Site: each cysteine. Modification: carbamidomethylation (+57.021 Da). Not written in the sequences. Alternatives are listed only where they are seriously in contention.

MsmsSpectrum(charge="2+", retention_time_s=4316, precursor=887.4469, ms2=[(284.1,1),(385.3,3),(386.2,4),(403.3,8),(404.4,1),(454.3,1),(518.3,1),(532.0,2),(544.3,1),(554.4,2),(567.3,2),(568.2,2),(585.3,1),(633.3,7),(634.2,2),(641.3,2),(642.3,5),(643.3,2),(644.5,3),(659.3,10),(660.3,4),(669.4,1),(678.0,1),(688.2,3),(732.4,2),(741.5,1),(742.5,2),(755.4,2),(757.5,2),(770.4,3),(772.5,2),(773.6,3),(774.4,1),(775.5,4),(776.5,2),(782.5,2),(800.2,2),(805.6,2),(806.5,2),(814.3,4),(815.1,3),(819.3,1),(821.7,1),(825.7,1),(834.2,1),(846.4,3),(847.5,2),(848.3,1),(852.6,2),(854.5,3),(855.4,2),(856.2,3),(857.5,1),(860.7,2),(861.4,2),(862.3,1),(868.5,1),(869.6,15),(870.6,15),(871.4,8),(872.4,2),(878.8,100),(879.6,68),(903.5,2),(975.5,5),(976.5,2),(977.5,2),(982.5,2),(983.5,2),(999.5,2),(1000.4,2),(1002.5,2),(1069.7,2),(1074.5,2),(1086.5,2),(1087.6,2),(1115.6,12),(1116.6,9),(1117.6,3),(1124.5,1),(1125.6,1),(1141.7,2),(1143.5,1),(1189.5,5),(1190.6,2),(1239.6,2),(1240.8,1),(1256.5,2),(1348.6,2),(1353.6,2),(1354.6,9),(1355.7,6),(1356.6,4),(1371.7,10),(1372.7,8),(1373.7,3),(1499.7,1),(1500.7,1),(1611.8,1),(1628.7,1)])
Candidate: QRVCDLVQSGIDQGAK (99%)
Modifications: only the fixed ones | Calculated mass: 1772.8839 Da | Matched intensity: 48% | Bond coverage: 6 of 15 | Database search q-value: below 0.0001 | Observed mass: 1772.879 Da
Fragment assignments:
y4-H2O 385.3
y4-NH3 386.2
y4 403.3
y4 13C 404.4
b5-H2O 641.3
b5-NH3 642.3
b5-NH3 13C 643.3
b5 659.3
b5 13C 660.3
y7 688.2
b6-NH3 755.4
y8 775.5
y8 13C 776.5
b7-NH3 854.5
b7-NH3 13C 855.4
b7 871.4
b7 13C 872.4
p-H2O 2+ 878.8
b8 999.5
y11 1115.6
y11 13C 1116.6
b11 1256.5
b12-H2O 1353.6
b12-NH3 1354.6
b12-NH3 13C 1355.7
b12 1371.7

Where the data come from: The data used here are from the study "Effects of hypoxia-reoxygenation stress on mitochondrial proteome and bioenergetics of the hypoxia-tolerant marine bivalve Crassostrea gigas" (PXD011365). Source organism: Magallana gigas. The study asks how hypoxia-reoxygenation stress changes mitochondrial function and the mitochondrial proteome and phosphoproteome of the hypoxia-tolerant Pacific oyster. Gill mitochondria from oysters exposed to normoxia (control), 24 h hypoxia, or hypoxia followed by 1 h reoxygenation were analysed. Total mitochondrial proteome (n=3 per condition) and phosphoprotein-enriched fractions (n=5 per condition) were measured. Enzyme: trypsin. Spectra were acquired by CID fragmentation. Fragment masses are of low resolution, good to about 0.5 m/z.